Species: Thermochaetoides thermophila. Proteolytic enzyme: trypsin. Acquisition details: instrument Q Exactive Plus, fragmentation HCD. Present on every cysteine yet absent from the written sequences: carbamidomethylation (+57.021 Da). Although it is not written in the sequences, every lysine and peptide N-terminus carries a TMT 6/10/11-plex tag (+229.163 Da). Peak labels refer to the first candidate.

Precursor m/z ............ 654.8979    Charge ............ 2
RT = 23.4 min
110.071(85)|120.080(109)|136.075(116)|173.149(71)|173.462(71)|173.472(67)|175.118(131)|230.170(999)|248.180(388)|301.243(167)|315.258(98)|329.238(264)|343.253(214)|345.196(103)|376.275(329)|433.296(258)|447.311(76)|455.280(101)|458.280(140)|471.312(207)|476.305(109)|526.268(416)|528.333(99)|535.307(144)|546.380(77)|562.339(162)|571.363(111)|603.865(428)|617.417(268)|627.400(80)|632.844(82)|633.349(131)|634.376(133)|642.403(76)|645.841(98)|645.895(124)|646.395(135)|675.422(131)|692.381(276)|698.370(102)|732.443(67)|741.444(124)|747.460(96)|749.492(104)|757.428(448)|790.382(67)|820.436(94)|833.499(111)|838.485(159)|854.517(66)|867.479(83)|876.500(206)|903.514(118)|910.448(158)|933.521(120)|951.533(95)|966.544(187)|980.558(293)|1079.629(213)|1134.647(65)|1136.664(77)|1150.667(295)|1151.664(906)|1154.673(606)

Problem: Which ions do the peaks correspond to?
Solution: 136.08 [immonium Y] | 230.17 [tag ion] | 315.26 [a1+] | 343.25 [b1+] | 376.28 [y1+] | 433.30 [y2+] | 471.31 [b2+] | 562.34 [y3+] | 634.38 [b3+] | 645.90 [precursor-H2O++] | 646.40 [precursor-H2O++ isotope] | 675.42 [y4+] | 747.46 [b4+] | 838.49 [y5+] | 876.50 [b5+] | 933.52 [b6+] | 966.54 [y6+]

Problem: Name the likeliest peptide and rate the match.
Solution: LQYLEGK (almost certain)

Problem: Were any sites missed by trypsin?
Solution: No missed sites.

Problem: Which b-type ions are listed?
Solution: b1, b2, b3, b4, b5 and b6.

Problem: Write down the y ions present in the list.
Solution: y1, y2, y3, y4, y5 and y6.